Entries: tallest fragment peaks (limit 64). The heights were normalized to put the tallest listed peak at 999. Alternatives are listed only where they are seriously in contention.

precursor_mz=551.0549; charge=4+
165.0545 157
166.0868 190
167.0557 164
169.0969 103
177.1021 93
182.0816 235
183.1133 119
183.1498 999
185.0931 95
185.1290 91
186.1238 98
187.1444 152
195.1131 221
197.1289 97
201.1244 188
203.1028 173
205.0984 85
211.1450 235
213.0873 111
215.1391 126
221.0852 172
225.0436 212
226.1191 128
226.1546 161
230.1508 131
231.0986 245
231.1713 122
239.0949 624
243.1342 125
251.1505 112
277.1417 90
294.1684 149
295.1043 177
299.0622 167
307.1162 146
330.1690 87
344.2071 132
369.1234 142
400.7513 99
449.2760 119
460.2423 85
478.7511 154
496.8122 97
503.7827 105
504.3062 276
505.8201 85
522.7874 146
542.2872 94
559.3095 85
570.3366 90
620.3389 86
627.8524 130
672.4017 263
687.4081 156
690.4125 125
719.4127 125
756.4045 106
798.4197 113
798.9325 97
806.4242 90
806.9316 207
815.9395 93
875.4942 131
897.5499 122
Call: PIHRPAPKLEDQETKTEVL
Chance of being right: 99%
Modified residues: none | Formula: C97H161N27O31 | Bond coverage: 11 of 18 | Protein: ATP synthase subunit beta (atpD, A0A0K2G7Z8) | Protein positions: 117-135 | Neutral mass: 2200.190 Da | Order taken from the database: P1-I2, H3-R4, P7-K8, Q12-E13, K15-E17, V18-L19
Annotated peaks:
| m/z | ion |
|---|---|
| 231.1713 | y2 |
| 690.4125 | y6 |
| 211.1450 | b2 |
| 504.3062 | b4 |
| 201.1244 | b5+++ |
| 672.4017 | b6 |
| 897.5499 | b8 |
| 449.2760 | b8++ |
| 505.8201 | b9++ |
| 570.3366 | b10++ |
| 627.8524 | b11++ |
| 756.4045 | b13++ |
| 806.9316 | b14++ |
| 496.8122 | b9-H2O++ |
| 798.4197 | b14-NH3++ |
| 183.1498 | a2 |
| 330.1690 | int. TEV |
| 460.2423 | int. ETKT |

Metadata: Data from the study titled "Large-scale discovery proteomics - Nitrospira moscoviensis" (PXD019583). Sample organism: Nitrospira moscoviensis. Recorded for this sample: strain: M-1; genome: NZ_CP011801.1; material: cells; medium: NOB mineral salts medium with nitrite; setting: membrane bioreactor, steady state; extract: membrane protein fraction (DDM solubilised). Protease used: chymotrypsin. Acquired on Q Exactive.